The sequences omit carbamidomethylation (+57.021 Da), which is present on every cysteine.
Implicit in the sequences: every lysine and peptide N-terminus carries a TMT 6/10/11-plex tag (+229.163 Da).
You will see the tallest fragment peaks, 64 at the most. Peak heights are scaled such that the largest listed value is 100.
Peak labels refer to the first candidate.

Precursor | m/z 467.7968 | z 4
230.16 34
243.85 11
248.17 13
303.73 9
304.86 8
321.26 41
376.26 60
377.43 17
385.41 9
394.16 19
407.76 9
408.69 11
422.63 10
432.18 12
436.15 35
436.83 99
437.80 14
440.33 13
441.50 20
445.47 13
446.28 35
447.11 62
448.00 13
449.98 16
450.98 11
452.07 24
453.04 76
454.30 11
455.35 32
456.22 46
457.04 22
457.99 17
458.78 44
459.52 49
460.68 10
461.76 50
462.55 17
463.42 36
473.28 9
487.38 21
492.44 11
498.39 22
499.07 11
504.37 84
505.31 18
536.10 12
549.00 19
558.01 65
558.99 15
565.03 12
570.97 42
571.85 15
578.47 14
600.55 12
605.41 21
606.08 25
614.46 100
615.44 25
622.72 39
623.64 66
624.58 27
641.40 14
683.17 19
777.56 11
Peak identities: y1 +K = 376.26, y2 +Q = 504.37, b3(2+) +KNI = 407.76, b6(2+) +QAT = 558.01, b7(2+) +L = 614.46, b8(2+) +H = 683.17, y3 or y9(2+) = 641.40, parent-H2O(4+) = 463.42, y1 M+1 = 377.43, y2 M+1 = 505.31
Likeliest peptide: KNIQATLHQK, 0.95
PTMs: only the fixed ones
Formula: C75[13C]12H149N20[15N]3O21
Calculated monoisotopic mass: 1867.1612 Da
Precursor error: -1.7 ppm
Bonds covered: 5 of 9
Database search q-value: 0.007
Species: Homo sapiens
Residues the ladder does not order: K1-I3, Q4-T6

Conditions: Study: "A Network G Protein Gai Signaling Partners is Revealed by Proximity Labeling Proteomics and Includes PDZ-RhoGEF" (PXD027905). Derived from Homo sapiens. Digested with trypsin. Tandem mass spectra were obtained on Orbitrap Fusion by means of CID fragmentation. Fragment tolerance: 0.5 m/z.